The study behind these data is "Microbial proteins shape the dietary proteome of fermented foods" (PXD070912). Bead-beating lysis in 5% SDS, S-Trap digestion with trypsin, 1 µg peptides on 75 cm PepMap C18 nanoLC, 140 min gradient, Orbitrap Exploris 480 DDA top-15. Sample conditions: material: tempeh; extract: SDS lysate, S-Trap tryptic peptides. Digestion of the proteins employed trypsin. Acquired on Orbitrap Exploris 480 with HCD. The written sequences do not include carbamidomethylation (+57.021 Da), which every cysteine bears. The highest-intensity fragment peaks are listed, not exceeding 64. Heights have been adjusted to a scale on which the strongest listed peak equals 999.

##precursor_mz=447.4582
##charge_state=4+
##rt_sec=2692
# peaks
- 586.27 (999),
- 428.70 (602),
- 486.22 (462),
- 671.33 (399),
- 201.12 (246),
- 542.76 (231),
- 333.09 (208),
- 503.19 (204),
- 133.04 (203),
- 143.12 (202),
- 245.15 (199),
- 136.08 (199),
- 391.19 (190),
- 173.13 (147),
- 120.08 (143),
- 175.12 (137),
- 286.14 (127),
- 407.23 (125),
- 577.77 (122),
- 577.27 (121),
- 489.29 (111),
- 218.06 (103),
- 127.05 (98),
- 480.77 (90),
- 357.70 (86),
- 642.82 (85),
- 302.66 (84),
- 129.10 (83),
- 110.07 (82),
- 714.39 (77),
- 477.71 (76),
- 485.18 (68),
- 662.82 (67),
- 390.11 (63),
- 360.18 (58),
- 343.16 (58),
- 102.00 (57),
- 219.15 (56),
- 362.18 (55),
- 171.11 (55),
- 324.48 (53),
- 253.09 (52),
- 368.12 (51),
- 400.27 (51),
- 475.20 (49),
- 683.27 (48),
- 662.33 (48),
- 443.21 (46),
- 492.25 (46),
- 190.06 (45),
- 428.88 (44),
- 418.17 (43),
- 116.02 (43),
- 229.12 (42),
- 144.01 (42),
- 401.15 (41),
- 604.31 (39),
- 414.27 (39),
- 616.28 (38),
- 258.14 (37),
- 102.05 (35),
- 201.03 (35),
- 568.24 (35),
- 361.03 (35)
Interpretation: CGDIGISIDHDDGTRR (prob. 99%)
Modified residues: only the fixed ones; Elemental formula: C70H115N25O28S; Calculated monoisotopic mass: 1785.8064 Da; Mass error: -1.5 ppm; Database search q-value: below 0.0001; Stretches of unproven order: C1-G2, G13-R15
Peak identities: y10²⁺ = 586.27; y7²⁺ = 428.70; y8²⁺ = 486.22; y12²⁺ = 671.33; int. IS = 201.12; y9²⁺ = 542.76; b3 = 333.09; b5 = 503.19; a1 = 133.04; int. IG-CO = 143.12; y4²⁺ = 245.15; y10³⁺ = 391.19; int. IS-CO = 173.13; y1 = 175.12; y7³⁺ = 286.14; y10-NH3²⁺ = 577.77; y10-H2O²⁺ = 577.27; y4 = 489.29; b2 = 218.06; y11²⁺ = 642.82; y5²⁺ = 302.66; imm H = 110.07; y8-NH3²⁺ = 477.71; b5-H2O = 485.18; y12-NH3²⁺ = 662.82; y6²⁺ = 360.18; y9³⁺ = 362.18; int. IG = 171.11; y8³⁺ = 324.48; int. DH = 253.09; int. DHD = 368.12; a5 = 475.20; y12-H2O²⁺ = 662.33; precursor-NH3⁴⁺ = 443.21; a2 = 190.06; y11³⁺ = 428.88; int. DI = 229.12; y5 = 604.31; b6 = 616.28; int. GIS = 258.14